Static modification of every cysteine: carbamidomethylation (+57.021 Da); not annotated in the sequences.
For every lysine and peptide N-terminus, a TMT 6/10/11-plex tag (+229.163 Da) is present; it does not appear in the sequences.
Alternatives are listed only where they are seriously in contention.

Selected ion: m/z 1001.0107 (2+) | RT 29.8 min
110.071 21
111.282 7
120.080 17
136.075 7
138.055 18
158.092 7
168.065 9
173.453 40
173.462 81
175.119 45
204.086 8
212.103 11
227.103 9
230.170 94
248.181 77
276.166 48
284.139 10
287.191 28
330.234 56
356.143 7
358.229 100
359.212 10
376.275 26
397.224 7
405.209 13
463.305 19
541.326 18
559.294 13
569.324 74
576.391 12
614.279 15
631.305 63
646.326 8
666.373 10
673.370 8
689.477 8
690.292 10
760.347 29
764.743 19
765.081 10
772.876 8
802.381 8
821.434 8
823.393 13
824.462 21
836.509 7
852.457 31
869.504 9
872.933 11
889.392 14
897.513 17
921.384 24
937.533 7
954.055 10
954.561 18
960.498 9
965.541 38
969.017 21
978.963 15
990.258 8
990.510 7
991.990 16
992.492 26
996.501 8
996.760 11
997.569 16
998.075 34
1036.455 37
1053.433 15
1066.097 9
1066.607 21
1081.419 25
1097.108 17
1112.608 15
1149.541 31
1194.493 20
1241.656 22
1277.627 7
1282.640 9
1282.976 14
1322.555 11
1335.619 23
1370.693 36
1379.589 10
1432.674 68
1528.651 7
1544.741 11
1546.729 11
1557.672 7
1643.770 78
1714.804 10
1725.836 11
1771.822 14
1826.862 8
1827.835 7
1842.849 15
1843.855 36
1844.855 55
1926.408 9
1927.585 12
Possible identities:
1) GAPNPWLFEEPEETR, probability 0.90
Precursor mass error: +11.3 ppm
Share of listed intensity explained: 53%
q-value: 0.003
Organism: Homo sapiens
Identified fragments: 120.080 [immonium F], 158.092 [y1-NH3], 175.119 [y1], 212.103 [int(PN)], 227.103 [int(EP)], 230.170 [whole tag], 276.166 [y2], 284.139 [int(PW)], 287.191 [b1], 330.234 [a2], 356.143 [int(EEP)], 358.229 [b2], 397.224 [int(PWL)], 405.209 [y3], 541.326 [a4], 569.324 [b4], 614.279 [y5-NH3], 631.305 [y5], 666.373 [b5], 760.347 [y6], 802.381 [int(PWLFEE)], 824.462 [a6], 852.457 [b6], 889.392 [y7], 965.541 [b7], 991.990 [precursor-H2O^2+], 992.492 [precursor-NH3^2+], 1036.455 [y8], 1112.608 [b8], 1149.541 [y9], 1241.656 [b9], 1335.619 [y10], 1370.693 [b10], 1432.674 [y11], 1546.729 [y12], 1643.770 [y13], 1714.804 [y14], 1725.836 [b13]

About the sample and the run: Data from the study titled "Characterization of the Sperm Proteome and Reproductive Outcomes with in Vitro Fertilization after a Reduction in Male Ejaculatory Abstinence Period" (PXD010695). The sample was prepared from Homo sapiens. Conditions of this sample: material: sperm from semen; clinical group: normal. Digest: trypsin. Acquisition: HCD on Orbitrap Fusion.